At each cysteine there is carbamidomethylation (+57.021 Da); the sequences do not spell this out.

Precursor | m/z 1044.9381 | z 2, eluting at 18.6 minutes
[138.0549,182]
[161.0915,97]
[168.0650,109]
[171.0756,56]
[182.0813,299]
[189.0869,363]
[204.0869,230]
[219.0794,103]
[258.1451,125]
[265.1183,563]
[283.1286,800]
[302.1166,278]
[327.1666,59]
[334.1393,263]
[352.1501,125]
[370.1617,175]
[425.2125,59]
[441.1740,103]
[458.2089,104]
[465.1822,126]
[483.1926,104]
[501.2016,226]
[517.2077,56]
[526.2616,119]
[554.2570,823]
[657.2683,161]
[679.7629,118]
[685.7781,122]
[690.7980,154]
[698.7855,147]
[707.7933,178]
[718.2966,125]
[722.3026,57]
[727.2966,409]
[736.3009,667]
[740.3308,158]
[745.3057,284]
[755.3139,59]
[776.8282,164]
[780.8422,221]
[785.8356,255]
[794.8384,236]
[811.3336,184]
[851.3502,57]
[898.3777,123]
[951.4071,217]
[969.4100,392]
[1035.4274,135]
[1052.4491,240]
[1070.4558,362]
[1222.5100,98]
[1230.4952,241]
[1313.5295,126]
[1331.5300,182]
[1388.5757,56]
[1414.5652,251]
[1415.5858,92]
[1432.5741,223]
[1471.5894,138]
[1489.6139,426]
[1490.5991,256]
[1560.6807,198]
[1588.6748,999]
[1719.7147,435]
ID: LSSHEPCSATCTTGVMSTY
Reliability: 99%
Modifications: only the fixed ones
Formula: C84H133N23O33S3
Precursor error: +0.9 ppm
Explained intensity: 75%
Protein: ADAMTS-like protein 2 (Adamtsl2, Q7TSK7)
Residues: 576-594
Species: Mus musculus
Observed mass: 2087.862 Da
Specificity: one end was not made by the enzyme
Explained peaks: 182.0813 -> y1; 283.1286 -> y2; 370.1617 -> y3; 501.2016 -> y4; 425.2125 -> b4; 554.2570 -> b5; 811.3336 -> b7; 898.3777 -> b8; 969.4100 -> b9; 1070.4558 -> b10; 1230.4952 -> b11; 1331.5300 -> b12; 1432.5741 -> b13; 1489.6139 -> b14; 745.3057 -> b14²⁺; 1588.6748 -> b15; 794.8384 -> b15²⁺; 1719.7147 -> b16; 265.1183 -> y2-H2O; 352.1501 -> y3-H2O; 483.1926 -> y4-H2O; 740.3308 -> y7-H2O; 951.4071 -> b9-H2O; 1052.4491 -> b10-H2O; 1313.5295 -> b12-H2O; 657.2683 -> b12-H2O²⁺; 1414.5652 -> b13-H2O; 707.7933 -> b13-H2O²⁺; 1471.5894 -> b14-H2O; 736.3009 -> b14-H2O²⁺; 785.8356 -> b15-H2O²⁺; 851.3502 -> b16-H2O²⁺; 526.2616 -> a5; 1560.6807 -> a15; 161.0915 -> int ST-CO; 171.0756 -> int ST-H2O; 189.0869 -> int ST; 219.0794 -> int MS; 258.1451 -> int TGV; 441.1740 -> int SSHE; 517.2077 -> int PCSAT

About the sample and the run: Organism: Mus musculus. Experimental condition: strain: HEK293T (expression host); material: purified recombinant ADAMTSL2-Myc-6xHis protein. enzyme=trypsin. For these measurements the instrument was Q Exactive and fragmentation was done by HCD.